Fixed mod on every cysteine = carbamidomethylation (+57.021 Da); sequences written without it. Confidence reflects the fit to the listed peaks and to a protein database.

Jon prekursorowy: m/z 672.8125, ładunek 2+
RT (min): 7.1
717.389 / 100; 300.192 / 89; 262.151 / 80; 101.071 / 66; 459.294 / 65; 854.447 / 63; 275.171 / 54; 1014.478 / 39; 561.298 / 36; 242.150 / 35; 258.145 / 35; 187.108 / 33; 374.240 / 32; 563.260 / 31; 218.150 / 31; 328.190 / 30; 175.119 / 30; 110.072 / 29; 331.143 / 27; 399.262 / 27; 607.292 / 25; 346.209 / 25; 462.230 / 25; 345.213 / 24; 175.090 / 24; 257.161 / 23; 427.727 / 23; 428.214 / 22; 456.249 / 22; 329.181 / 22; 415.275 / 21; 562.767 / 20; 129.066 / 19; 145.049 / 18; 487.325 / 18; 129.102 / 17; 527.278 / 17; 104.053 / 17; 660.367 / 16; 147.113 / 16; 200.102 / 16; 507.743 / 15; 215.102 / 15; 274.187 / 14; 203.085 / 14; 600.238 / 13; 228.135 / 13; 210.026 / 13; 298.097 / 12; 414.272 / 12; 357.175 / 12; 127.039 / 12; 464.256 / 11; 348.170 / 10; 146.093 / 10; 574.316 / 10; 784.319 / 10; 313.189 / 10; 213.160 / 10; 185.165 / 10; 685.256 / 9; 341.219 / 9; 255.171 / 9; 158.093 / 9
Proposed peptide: MAQCHGVVAESR, 99%
Theoretical neutral mass: 1343.6074 Da; Precursor error: +2.2 ppm; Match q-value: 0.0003; Protein match: Uncharacterized protein (CHLRE_17g740261v5, A0A2K3CRP4); Species: Chlamydomonas reinhardtii; Peptide ends: one end was not made by the enzyme; Order not fixed by the main ion series: A9-E10
Labelled peaks: 101.07 immonium Q, 104.05 immonium M, 110.07 immonium H, 158.09 y(1)-NH3, 175.09 a(2), 175.12 y(1), 203.09 b(2), 262.15 y(2), 331.14 b(3), 427.73 y(8)(2+), 462.23 y(4), 507.74 y(9)(2+), 561.30 y(5), 562.77 y(10)-H2O(2+), 563.26 y(10)-NH3(2+), 607.29 y(11)(2+), 660.37 y(6), 685.26 b(6), 717.39 y(7), 784.32 b(7), 854.45 y(8), 1014.48 y(9)

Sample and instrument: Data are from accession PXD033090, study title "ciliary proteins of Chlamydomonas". Sample: Chlamydomonas reinhardtii. Experimental condition: strain: 21gr (CC-1690, mt+); genotype: wild type; material: cilia. enzyme=trypsin. Measured on Q Exactive HF (HCD).